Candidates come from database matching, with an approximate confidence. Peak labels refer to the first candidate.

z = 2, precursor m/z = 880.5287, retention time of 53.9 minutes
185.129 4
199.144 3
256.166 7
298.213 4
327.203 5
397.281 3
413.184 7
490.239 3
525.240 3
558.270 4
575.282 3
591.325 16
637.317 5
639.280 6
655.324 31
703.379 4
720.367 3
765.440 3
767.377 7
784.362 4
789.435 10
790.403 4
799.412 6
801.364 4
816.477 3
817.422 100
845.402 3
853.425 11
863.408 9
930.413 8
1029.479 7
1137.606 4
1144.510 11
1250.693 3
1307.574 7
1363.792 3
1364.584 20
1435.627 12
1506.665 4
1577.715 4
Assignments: 765.44 y6; 1137.61 y9 +DKE; 1250.69 y10 +L; 1363.79 y11 +I; 199.14 b2 +VV; 298.21 b3 +V; 397.28 b4 +V
Top candidate: VVVVILDKEHRPVEK (prob. 0.90)
Modified residues: none; Precursor error: +4.1 ppm; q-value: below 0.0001; Protein match: Mitotic spindle assembly checkpoint protein MAD2B (MAD2L2, Q9UI95); Measured neutral mass: 1759.043 Da; Residues whose order the peaks leave open: D7-E9, H10-K15

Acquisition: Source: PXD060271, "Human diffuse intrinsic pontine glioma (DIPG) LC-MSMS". The sample was prepared from Homo sapiens. Sample details: material: cells; extract: anti-Flag immunoprecipitation. Digestion was done with trypsin. Instrument used: Q Exactive HF. Fragmentation used: HCD.